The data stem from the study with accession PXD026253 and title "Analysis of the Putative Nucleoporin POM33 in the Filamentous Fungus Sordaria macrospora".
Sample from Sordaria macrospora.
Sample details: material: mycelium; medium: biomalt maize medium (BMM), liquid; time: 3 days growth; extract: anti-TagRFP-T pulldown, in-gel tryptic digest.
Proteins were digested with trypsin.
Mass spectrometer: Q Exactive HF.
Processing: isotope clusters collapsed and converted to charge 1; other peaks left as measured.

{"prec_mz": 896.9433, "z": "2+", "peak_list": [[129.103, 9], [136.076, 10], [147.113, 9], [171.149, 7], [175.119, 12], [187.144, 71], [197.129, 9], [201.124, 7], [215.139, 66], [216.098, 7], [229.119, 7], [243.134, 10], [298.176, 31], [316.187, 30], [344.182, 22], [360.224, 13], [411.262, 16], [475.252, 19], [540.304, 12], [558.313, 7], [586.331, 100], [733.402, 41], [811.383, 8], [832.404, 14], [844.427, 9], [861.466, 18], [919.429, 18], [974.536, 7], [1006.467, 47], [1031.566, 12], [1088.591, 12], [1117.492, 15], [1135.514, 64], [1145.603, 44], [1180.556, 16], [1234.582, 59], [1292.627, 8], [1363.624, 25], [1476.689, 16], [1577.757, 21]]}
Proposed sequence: ELGGGSM(+15.99)GGGLQFPSNLR
How sure: high
Modifications: oxidation on M7; Formula: C75H121N23O26S; Precursor mass error: +8.2 ppm; Cleavages seen: 11 of 17; Protein match: Protein transport protein SEC24 (SMACR_03493, A0A8S8ZGI0); Location: 722-739; Precursor neutral mass: 1791.872 Da; Residues the ladder does not order: G3-S6, P14-L17
Ion assignments:
m/z 175.119: y1
m/z 215.139: a2
m/z 243.134: b2
m/z 586.331: y5
m/z 733.402: y6
m/z 832.404: y17²⁺
m/z 844.427: y7-NH3
m/z 861.466: y7
m/z 974.536: y8
m/z 1031.566: y9
m/z 1088.591: y10
m/z 1145.603: y11
m/z 1292.627: y12
m/z 1476.689: y15-NH3